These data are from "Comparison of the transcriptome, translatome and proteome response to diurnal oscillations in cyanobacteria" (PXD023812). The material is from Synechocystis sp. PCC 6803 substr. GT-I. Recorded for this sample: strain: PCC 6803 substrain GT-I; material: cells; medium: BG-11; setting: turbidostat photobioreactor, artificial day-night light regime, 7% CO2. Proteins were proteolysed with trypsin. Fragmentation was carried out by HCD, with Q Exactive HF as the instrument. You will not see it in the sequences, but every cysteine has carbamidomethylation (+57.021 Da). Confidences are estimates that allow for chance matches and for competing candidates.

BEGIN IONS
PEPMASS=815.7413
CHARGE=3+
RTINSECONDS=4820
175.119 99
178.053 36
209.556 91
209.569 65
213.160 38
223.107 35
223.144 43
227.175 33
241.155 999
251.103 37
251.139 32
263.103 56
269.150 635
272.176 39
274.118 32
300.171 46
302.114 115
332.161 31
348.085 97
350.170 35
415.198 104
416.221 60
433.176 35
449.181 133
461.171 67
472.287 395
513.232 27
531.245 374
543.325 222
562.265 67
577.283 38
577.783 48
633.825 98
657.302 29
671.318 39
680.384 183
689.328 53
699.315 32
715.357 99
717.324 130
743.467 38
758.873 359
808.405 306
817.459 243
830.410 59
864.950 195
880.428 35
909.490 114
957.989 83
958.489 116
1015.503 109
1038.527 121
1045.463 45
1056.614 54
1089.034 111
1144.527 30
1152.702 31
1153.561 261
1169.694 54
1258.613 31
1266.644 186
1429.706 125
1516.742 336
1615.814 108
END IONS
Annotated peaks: 175.119 -> y1+ | 472.287 -> y4+ | 543.325 -> y5+ | 680.384 -> y6+ | 909.490 -> y8+ | 1038.527 -> y9+ | 1153.561 -> y10+ | 577.283 -> y10++ | 1266.644 -> y11+ | 633.825 -> y11++ | 1429.706 -> y12+ | 715.357 -> y12++ | 1516.742 -> y13+ | 758.873 -> y13++ | 1615.814 -> y14+ | 808.405 -> y14++ | 864.950 -> y15++ | 957.989 -> y16++ | 1015.503 -> y17++ | 1089.034 -> y18++ | 269.150 -> b2+ | 416.221 -> b3+ | 531.245 -> b4+ | 717.324 -> b5+ | 830.410 -> b6+ | 251.139 -> b2-H2O+ | 513.232 -> b4-H2O+ | 699.315 -> b5-H2O+ | 241.155 -> a2+ | 689.328 -> a5+ | 213.160 -> int LV | 223.107 -> int SY-CO | 251.103 -> int SY | 263.103 -> int FD | 272.176 -> int WL-CO | 274.118 -> int DW-CO | 300.171 -> int WL | 302.114 -> int DW | 332.161 -> int VSY-H2O | 350.170 -> int VSY | 415.198 -> int DWL | 449.181 -> int FDW | 562.265 -> int LFDW | 577.783 -> y10++ isotope | 958.489 -> y16++ isotope
Proposed peptides:
* (+26.02)-ELFDWLVSYIDETQHAPSIR | high, 90%
Theoretical neutral mass: 2444.2012 Da
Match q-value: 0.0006
Measured neutral mass: 2444.202 Da